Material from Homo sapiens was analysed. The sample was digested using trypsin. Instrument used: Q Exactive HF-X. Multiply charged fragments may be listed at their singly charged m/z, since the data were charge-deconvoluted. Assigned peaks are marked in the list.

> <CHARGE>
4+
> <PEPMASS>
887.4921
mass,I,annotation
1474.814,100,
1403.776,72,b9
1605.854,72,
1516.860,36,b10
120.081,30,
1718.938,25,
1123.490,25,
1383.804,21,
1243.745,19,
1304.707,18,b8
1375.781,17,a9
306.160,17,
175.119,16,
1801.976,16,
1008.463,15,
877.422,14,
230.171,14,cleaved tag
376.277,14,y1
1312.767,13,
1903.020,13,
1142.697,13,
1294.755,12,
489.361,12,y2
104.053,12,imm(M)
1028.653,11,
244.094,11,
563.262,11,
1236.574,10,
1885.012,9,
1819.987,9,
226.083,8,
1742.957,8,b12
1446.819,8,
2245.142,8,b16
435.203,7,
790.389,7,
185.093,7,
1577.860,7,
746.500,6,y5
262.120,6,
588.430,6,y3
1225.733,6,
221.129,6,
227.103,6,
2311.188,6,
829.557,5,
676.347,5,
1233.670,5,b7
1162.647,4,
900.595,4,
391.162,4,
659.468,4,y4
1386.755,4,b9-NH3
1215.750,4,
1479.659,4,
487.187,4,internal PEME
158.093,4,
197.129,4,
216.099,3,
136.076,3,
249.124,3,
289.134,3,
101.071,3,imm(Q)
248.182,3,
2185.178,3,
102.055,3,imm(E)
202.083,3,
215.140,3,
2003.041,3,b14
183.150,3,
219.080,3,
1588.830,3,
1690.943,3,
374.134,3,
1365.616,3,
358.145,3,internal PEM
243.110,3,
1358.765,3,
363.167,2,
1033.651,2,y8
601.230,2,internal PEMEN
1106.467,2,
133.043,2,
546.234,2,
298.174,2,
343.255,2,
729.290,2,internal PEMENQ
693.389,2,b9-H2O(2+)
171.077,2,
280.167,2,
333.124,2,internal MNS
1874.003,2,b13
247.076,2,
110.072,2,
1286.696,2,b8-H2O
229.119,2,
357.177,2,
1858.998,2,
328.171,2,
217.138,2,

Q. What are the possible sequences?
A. {"[TMT6plex]-K[TMT6plex]GEQMNSAVLPEMENQVAVSSLSAVIK[TMT6plex]": "99%"}

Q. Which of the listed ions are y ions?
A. y1, y2, y3, y4, y5 and y8.

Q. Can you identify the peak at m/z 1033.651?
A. m/z 1033.651: y8, the last 8 residues (SSLSAVIK), charge 1+.

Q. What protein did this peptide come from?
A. DNA mismatch repair protein Msh2 (MSH2, P43246), residues 249 to 275.

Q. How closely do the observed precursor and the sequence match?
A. From the calculated m/z, 887.4924, an error of -0.4 ppm follows.